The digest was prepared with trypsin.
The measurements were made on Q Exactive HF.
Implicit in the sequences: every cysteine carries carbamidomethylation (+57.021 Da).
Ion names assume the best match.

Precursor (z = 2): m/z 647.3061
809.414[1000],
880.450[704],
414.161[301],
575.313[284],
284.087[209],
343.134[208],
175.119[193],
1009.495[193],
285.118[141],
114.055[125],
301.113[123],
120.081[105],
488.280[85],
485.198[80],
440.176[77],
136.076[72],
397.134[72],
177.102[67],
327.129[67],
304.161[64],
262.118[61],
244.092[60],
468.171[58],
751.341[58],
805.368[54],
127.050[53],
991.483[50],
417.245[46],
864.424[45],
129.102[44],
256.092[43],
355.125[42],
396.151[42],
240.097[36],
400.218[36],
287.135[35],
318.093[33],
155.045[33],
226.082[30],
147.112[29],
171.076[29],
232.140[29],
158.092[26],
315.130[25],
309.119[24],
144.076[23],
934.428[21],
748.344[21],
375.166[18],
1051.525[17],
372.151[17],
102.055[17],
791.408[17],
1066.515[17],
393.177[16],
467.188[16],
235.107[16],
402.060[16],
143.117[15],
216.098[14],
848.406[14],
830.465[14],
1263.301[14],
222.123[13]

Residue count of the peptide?
A total of 12 residues.

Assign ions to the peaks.
175.119  y1
304.161  y2
417.245  y3
488.280  y4
575.313  y5
809.414  y7
880.450  y8
1009.495  y9
114.055  b1
171.076  b2
285.118  b3
414.161  b4
485.198  b5
158.092  y1-NH3
287.135  y2-NH3
400.218  y3-NH3
791.408  y7-H2O
991.483  y9-H2O
396.151  b4-H2O
397.134  b4-NH3
467.188  b5-H2O
468.171  b5-NH3
216.098  int(NE-CO)
226.082  int(NE-H2O)
235.107  int(AY)
244.092  int(NE)
301.113  int(GNE)
315.130  int(NEA)
372.151  int(GNEA)
393.177  int(AYAS)
102.055  imm(E)
136.076  imm(Y)

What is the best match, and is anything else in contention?
[Acetyl]-AGNEAYASAIER [0.99]